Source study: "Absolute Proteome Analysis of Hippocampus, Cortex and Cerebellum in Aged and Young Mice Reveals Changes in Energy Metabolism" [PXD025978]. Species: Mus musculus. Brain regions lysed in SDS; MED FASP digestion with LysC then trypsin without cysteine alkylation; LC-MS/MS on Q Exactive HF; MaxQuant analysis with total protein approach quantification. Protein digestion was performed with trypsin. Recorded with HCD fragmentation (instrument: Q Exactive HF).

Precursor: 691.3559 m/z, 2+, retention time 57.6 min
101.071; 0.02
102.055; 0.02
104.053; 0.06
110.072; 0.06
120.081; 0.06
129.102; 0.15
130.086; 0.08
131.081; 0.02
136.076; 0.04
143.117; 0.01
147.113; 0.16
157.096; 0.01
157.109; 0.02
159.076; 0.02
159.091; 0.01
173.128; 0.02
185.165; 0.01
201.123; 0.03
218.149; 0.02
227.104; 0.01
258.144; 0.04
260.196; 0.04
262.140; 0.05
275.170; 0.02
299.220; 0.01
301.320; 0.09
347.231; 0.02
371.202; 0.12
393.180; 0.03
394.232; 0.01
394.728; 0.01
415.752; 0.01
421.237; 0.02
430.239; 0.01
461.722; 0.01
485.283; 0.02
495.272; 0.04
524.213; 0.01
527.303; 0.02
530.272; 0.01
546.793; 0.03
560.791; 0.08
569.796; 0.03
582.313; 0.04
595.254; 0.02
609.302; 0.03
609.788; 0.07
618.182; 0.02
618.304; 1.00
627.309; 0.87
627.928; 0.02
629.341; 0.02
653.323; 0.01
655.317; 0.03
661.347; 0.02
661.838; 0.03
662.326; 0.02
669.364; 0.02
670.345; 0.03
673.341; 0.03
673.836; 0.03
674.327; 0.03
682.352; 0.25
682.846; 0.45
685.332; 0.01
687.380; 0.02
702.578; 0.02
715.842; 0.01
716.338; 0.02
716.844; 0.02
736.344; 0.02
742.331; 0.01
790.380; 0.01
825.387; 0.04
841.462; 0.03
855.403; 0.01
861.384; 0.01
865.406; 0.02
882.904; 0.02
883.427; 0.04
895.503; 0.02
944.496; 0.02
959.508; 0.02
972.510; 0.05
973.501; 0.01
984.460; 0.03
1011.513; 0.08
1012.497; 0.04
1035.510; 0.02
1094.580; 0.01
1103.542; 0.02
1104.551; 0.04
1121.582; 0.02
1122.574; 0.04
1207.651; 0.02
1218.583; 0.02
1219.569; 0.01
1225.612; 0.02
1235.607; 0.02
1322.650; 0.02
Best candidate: RVDRIFAMMDK 99%
Modifications: none
Chemical formula: C59H100N18O16S2
Explained intensity: 54%
Observed mass: 1380.697 Da
Order not shown by the fragments: V2-D3
What each peak is:
618.304,b10 2+
682.846,precursor-NH3 2+
682.352,precursor-H2O 2+
147.113,y1
129.102,y1-H2O
371.202,b3
130.086,y1-NH3
560.791,b9 2+
1011.513,y8
609.788,b10-NH3 2+
104.053,immonium M
120.081,immonium F
262.140,y2
972.510,b8-NH3
495.272,b8 2+
841.462,b7-NH3
393.180,y3
609.302,b10-H2O 2+
1103.542,b9-NH3
595.254,y5
527.303,b4
1235.607,b10
1218.583,b10-NH3
421.237,b7-NH3 2+
1225.612,y10
855.403,y7
394.232,b6 2+
742.331,y6
524.213,y4